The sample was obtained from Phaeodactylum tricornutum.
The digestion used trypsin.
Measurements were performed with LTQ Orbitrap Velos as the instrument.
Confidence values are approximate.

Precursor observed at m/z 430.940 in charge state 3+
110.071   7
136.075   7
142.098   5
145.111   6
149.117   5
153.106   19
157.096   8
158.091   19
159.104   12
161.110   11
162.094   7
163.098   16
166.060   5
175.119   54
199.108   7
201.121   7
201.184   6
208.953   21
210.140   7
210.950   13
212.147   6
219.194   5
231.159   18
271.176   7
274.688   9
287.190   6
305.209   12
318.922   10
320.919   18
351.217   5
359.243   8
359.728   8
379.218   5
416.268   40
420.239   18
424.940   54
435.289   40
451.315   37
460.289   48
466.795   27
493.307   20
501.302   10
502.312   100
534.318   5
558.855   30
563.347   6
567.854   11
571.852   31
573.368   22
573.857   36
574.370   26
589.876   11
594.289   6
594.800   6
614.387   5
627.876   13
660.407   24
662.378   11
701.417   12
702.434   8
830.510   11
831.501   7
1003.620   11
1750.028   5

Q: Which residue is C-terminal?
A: R, arginine.

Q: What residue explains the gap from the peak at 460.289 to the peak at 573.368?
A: The spacing comes out at 113.079. That corresponds to leucine or isoleucine (L/I), residue mass 113.084.

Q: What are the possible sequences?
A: [iTRAQ8plex]-RGLSITALR (very high, 99%)

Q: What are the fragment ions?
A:
ion	m/z
b7^2	502.312
precursor-H2O^3	424.940
y1	175.119
y4	460.289
b5^2	416.268
b8^2	558.855
b6^2	466.795
y6	660.407
y5	573.368
b7-H2O^2	493.307
y1-NH3	158.091
b1^2	231.159
b4-NH3	701.417
y8	830.510
b7	1003.620
b2-NH3	501.302
y3	359.243
b4^2	359.728
y2-NH3	271.176
y5^2	287.190
b3-NH3	614.387
b4-NH3^2	351.217